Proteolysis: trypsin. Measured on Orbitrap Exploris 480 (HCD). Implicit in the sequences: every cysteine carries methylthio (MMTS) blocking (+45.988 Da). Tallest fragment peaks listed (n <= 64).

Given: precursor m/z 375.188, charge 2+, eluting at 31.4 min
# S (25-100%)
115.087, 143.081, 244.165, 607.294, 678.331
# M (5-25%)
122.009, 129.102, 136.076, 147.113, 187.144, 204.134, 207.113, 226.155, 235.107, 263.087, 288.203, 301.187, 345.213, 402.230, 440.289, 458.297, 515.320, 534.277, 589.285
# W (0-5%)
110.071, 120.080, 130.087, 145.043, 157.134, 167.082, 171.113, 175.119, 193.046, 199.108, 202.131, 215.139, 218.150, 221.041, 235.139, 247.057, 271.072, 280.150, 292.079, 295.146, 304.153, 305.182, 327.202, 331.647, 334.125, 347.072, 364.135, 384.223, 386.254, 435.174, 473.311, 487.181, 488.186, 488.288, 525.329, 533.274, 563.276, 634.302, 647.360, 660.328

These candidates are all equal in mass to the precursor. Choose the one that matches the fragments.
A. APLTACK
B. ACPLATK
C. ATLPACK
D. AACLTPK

Option D: AACLTPK.

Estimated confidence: high, 99%
Peak labels:
115.087: a2
129.102: y1-H2O
130.087: y1-NH3
143.081: b2
147.113: y1
171.113: internal TP-CO
187.144: internal LT-CO
193.046: internal AC-CO
199.108: internal TP
215.139: internal LT
221.041: internal AC
226.155: y2-H2O
244.165: y2
263.087: internal CL
292.079: b3
295.146: y5-H2O^2
304.153: y5^2
327.202: y3-H2O
334.125: internal ACL
345.213: y3
364.135: internal CLT
435.174: internal ACLT
440.289: y4-H2O
458.297: y4
589.285: y5-H2O
607.294: y5
678.331: y6